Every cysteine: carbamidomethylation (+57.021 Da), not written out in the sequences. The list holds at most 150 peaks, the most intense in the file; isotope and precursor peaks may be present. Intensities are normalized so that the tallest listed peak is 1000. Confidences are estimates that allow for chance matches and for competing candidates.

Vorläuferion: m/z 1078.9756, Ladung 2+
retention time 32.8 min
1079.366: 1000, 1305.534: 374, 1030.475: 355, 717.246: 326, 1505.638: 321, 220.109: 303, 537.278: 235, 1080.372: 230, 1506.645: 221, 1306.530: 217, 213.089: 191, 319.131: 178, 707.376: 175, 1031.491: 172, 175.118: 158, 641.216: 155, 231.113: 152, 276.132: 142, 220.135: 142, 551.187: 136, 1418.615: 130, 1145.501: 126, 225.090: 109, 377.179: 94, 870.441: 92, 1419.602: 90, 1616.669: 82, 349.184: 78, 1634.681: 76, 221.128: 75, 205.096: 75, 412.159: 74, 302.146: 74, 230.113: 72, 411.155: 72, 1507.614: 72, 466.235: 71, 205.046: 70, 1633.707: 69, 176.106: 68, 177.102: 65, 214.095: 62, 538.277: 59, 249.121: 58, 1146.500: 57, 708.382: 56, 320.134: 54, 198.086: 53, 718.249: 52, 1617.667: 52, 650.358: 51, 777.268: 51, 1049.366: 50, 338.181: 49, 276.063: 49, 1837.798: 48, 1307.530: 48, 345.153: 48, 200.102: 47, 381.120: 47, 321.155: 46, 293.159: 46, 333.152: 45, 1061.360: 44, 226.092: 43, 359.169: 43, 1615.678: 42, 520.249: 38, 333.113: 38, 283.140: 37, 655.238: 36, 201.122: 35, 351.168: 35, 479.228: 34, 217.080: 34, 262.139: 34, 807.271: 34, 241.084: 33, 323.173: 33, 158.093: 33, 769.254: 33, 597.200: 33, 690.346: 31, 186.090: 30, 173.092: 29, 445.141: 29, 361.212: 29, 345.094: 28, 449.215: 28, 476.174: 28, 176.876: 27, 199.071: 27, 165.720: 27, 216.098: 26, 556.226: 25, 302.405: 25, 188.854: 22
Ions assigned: 175.118 = y1 +R, 338.181 = y2 +Y, 466.235 = y3 +Q, 537.278 = y4 +A, 650.358 = y5 +I, 707.376 = y6 +G, 870.441 = y7 +Y, 1030.475 = y8 +C, 1145.501 = y9 +D, 1305.534 = y10 +C, 1418.615 = y11 +I, 1505.638 = y12 +S, 1633.707 = y13 +Q, 1837.798 = y15 +GF, 249.121 = b2 +FT, 377.179 = b4 +AG, 1507.614 = b13, 158.093 = y1-NH3, 321.155 = y2-NH3, 449.215 = y3-NH3, 520.249 = y4-NH3, 690.346 = y6-NH3, 1615.678 = y13-H2O, 1616.669 = y13-NH3, 231.113 = b2-H2O, 302.146 = b3-H2O, 359.169 = b4-H2O, 221.128 = a2, 349.184 = a4, 173.092 = int. TA, 177.102 = int. GF-CO, 198.086 = int. QS-H2O, 200.102 = int. AQ, 201.122 = int. SI, 205.096 = int. GF, 216.098 = int. QS, 230.113 = int. TAG, 276.063 = int. CD, 276.132 = int. FQ, 333.152 = int. GFQ, 381.120 = int. CYG, 538.277 = y4 M+1, 708.382 = y6 M+1, 1146.500 = y9 M+1, 1306.530 = y10 M+1, 1307.530 = y10 M+2, 1506.645 = y12 M+1, 1617.667 = y13-NH3 M+1
Best match: FTAGFQSICDCYGIAQYR 99%
Chemical formula: C95H137N25O29S2 | Monoisotopic mass: 2155.9455 Da | Mass error: -4.1 ppm | Matched intensity: 50% | Cleavages seen: 16 of 17 | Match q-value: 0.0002 | Protein match: V-type proton ATPase subunit a, vacuolar isoform (VPH1, P32563)

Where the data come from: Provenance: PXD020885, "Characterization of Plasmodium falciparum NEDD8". Material from Saccharomyces cerevisiae was analysed. Experimental condition: strain: BY4741; material: anti-HA immunoprecipitate of cell lysate; genotype: rub1 deletion expressing HA-tagged P. falciparum NEDD8; treatment: anti-HA immunoprecipitation; medium: YPD; extract: in-gel tryptic digest. enzyme=trypsin. Acquisition details: instrument Q Exactive HF, fragmentation HCD.